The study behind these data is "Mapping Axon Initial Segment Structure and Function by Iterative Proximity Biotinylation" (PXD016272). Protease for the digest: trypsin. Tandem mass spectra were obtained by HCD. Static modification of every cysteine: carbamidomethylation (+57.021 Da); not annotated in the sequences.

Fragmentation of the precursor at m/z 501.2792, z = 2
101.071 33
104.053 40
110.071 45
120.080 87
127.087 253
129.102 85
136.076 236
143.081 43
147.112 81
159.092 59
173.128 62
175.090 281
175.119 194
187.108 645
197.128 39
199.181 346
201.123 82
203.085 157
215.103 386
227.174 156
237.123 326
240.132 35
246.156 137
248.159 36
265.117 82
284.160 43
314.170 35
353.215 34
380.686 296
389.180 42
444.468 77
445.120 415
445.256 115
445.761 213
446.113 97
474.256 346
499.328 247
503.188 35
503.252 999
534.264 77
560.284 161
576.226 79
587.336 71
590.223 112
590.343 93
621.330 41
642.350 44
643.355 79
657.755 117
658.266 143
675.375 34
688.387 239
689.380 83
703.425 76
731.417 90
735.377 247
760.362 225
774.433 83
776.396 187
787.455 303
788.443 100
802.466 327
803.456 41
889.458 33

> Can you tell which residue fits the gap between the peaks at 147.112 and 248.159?
The gap is 101.047, which matches threonine (T), residue mass 101.048.

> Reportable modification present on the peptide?
Modifications to report: none.

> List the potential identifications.
DVVTLPETK - confident, 99%

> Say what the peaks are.
129.102 -> y1-H2O, 147.112 -> y1, 187.108 -> a2, 215.103 -> b2, 248.159 -> y2, 314.170 -> b3, 474.256 -> y4, 587.336 -> y5, 688.387 -> y6, 787.455 -> y7

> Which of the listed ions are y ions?
y1, y2, y4, y5, y6 and y7.

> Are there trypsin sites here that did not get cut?
Missed cleavages: none.

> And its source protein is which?
Microtubule-associated protein 4 (Map4, Q5M7W5), residues 490 to 498.

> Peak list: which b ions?
b2 and b3.